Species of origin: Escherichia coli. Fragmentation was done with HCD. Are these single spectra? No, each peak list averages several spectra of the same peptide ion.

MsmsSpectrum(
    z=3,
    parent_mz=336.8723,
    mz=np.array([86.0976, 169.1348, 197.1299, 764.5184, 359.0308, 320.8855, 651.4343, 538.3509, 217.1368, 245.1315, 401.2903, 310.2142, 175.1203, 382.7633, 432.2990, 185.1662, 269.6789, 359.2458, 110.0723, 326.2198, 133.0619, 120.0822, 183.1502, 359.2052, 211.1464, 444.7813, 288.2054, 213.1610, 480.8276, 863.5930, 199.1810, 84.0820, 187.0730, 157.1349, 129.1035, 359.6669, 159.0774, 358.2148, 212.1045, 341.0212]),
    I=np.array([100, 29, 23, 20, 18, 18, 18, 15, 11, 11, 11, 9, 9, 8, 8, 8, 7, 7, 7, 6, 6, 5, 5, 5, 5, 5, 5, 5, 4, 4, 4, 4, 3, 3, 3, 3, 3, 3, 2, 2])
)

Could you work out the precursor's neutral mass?
The m/z less the proton mass (1.00728), all multiplied by 3, is 1007.595 Da.

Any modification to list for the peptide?
Yes, it bears oxidation on M1.

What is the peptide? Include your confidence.
M[Oxidation]PLLHLLR 98%

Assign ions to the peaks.
y1 175.12, y2 288.21, y3 401.29, y4 538.35, y4 2+ 269.68, y5 651.43, y5 2+ 326.22, y6 764.52, y6 2+ 382.76, internal-PL-CO 183.15, internal-PL 211.15, imm(L/I) 86.10, imm(H) 110.07